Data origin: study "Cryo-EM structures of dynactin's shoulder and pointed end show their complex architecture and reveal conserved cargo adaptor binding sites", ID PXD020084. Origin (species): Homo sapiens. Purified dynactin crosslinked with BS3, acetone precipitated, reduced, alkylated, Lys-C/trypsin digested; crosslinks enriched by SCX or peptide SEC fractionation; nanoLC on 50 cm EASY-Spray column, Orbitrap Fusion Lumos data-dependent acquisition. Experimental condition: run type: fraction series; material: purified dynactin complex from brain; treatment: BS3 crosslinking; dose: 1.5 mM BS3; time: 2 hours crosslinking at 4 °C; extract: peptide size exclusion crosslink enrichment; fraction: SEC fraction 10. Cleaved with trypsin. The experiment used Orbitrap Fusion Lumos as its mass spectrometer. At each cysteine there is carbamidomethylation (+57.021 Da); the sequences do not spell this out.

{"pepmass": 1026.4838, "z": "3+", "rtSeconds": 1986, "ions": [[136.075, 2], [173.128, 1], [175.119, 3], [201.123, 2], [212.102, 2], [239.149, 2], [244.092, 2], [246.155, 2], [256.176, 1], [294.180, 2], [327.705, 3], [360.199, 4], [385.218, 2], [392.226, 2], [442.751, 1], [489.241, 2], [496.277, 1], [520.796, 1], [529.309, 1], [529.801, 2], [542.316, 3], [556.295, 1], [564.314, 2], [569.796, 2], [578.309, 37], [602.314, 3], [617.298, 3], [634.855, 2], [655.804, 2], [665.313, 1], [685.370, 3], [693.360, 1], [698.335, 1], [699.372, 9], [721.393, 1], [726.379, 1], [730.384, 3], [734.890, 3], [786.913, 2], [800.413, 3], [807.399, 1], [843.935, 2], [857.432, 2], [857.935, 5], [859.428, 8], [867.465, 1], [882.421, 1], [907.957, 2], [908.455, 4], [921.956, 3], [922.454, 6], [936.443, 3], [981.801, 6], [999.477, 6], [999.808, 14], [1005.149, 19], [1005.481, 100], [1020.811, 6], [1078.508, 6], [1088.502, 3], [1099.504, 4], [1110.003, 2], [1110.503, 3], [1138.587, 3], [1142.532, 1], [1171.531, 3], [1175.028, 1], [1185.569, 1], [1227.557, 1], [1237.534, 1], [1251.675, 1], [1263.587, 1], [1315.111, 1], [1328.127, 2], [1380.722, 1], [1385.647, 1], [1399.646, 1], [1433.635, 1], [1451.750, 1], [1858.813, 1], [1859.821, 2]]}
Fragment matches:
y1+ 175.119
y2+ 246.155
y3+ 360.199
y4+ 489.241
y5+ 617.298
y6+ 730.384
y7+ 859.428
y9+ 1088.502
b2+ 256.176
b3+ 385.218
b5++ 327.705
b6++ 392.226
b7++ 442.751
b9++ 520.796
b10++ 578.309
b11++ 634.855
b12++ 699.372
b13++ 734.890
b14++ 800.413
b15++ 857.432
b16++ 921.956
b19++ 1110.003
y10-CH4SO+ 1171.531
y16-CH4SO+ 1858.813
b2-NH3+ 239.149
b7-NH3+ 867.465
b10-NH3+ 1138.587
b10-NH3++ 569.796
b11-NH3+ 1251.675
b12-NH3+ 1380.722
b13-NH3+ 1451.750
b13-NH3++ 726.379
p-CH4SO+++ 1005.149
p-NH3+++ 1020.811
b15++ iso1 857.935
b16++ iso1 922.454
b19++ iso1 1110.503
y16-CH4SO+ iso1 1859.821
Best candidate: VRELRETVGDLEAMNEM[Oxidation]NDELQENAR (confident)
Theoretical neutral mass: 3076.4190 Da; Mass error: +3.4 ppm; Bond coverage: 21 of 25; Protein: Dynactin subunit 1 (DCTN1, Q14203); Taxon: Homo sapiens; Precursor neutral mass: 3076.430 Da; Stretches of unproven order: V1-R2, L4-R5, V8-G9, N18-D19